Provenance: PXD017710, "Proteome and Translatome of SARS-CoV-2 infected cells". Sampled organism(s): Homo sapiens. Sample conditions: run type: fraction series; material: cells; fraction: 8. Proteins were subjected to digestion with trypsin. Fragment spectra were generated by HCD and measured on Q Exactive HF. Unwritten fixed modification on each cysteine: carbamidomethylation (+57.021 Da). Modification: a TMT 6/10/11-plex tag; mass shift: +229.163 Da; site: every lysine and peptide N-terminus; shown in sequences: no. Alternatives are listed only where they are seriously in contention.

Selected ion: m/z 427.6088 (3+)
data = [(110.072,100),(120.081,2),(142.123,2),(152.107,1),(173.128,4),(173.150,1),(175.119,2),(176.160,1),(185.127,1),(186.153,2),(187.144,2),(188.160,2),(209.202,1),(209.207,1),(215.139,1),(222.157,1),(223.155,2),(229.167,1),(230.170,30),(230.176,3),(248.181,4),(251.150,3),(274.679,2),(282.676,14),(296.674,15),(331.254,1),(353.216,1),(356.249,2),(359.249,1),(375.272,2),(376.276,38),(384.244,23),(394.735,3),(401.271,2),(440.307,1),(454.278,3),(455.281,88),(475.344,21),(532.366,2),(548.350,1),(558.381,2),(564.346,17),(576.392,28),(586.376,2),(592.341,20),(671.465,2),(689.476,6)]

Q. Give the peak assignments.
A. 376.276 y1 +K, 475.344 y2 +V, 576.392 y3 +T, 689.476 y4 +L, 384.244 b2 +PG, 455.281 b3 +A, 592.341 b4 +H, 296.674 b4^2, 353.216 b5^2 +L, 359.249 y1-NH3, 558.381 y3-H2O, 671.465 y4-H2O, 394.735 b6-H2O^2, 356.249 a2, 564.346 a4, 187.144 internal-LT-CO, 215.139 internal-LT, 223.155 internal-HL-CO, 251.150 internal-HL, 110.072 H immonium, 230.170 tag ion

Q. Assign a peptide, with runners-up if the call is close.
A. PGAHLTVK
Certainty: 99%

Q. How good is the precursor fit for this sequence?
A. The calculated value is m/z 427.6079, and the resulting error is +2.2 ppm.